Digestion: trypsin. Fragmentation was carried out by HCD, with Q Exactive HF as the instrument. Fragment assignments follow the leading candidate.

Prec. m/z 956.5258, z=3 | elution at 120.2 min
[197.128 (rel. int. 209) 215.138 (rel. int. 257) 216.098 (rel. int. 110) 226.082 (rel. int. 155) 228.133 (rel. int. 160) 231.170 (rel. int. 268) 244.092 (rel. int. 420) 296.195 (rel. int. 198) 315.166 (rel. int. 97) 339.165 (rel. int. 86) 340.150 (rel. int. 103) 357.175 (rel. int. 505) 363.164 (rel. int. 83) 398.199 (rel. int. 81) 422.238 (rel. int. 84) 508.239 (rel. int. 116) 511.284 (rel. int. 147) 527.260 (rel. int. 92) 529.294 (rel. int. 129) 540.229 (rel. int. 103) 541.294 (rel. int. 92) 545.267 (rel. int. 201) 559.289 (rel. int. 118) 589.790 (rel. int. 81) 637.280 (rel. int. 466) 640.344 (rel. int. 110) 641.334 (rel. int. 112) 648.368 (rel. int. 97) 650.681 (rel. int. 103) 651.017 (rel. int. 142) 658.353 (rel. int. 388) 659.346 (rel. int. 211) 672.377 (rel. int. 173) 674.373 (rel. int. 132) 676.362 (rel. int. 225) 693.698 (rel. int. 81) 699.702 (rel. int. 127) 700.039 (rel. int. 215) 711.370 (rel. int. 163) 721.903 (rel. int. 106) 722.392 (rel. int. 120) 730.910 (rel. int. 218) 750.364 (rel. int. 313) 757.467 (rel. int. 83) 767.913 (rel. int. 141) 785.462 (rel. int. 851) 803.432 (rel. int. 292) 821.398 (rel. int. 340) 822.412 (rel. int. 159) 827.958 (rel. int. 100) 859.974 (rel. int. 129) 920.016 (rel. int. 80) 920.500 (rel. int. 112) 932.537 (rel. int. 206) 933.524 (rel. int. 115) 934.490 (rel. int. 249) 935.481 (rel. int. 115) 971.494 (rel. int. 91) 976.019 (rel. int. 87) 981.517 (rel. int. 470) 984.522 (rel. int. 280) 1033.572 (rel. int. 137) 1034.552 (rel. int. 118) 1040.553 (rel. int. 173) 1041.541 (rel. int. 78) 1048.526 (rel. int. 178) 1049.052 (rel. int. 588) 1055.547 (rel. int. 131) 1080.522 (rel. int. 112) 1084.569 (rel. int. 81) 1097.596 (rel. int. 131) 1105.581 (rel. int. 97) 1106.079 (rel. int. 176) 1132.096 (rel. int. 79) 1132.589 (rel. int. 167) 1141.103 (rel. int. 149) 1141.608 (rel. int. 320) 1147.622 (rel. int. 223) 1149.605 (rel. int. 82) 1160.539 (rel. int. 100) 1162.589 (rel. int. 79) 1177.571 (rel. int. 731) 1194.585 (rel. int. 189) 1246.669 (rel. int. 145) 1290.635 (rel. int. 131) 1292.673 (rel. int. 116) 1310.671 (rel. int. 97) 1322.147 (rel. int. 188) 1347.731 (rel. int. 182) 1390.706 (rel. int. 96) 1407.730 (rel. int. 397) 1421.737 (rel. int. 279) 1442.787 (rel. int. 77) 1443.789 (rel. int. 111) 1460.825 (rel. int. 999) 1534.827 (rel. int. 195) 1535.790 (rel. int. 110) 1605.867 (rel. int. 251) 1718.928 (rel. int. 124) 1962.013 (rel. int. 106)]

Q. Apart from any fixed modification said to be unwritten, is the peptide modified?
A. Modifications to report: none.

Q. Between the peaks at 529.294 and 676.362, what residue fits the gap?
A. The gap comes to 147.068. The residue that fits is phenylalanine (F), residue mass 147.068.

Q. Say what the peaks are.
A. [(197.128, "b2-H2O"), (215.138, "b2"), (231.170, "y2"), (296.195, "b3-H2O"), (315.166, "int TVN"), (339.165, "int LNE-H2O"), (357.175, "int LNE"), (363.164, "int NTF"), (422.238, "int PPQV"), (508.239, "int PPPSE"), (511.284, "b5-H2O"), (529.294, "b5"), (540.229, "int PPSEE"), (637.280, "int PPPSEE"), (641.334, "y6-NH3"), (648.368, "a6"), (658.353, "b6-H2O"), (659.346, "b6-NH3"), (672.377, "int PPQVHL"), (674.373, "b12++"), (676.362, "b6"), (721.903, "b13-H2O++"), (722.392, "b13-NH3++"), (730.910, "b13++"), (827.958, "b15++"), (920.016, "b17++"), (976.019, "b18-NH3++"), (981.517, "b9-NH3"), (984.522, "b18++"), (1040.553, "b19-NH3++"), (1049.052, "b19++"), (1097.596, "b10"), (1105.581, "b20++"), (1106.079, "b20++ M+1"), (1132.096, "b21-H2O++"), (1132.589, "b21-NH3++"), (1141.103, "b21++"), (1141.608, "b21++ M+1"), (1292.673, "y12-H2O"), (1310.671, "y12"), (1347.731, "b12"), (1390.706, "y13-NH3"), (1407.730, "y13"), (1442.787, "b13-H2O"), (1443.789, "b13-NH3"), (1460.825, "b13")]

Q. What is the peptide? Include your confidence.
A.
#1 ITVNTFPPQVHLLPPPSEELALNELV [99%]

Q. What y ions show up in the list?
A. y2, y12 and y13.

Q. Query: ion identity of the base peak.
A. The ion b13 accounts for m/z 1460.825: the first 13 residues (ITVNTFPPQVHLL), charge 1+.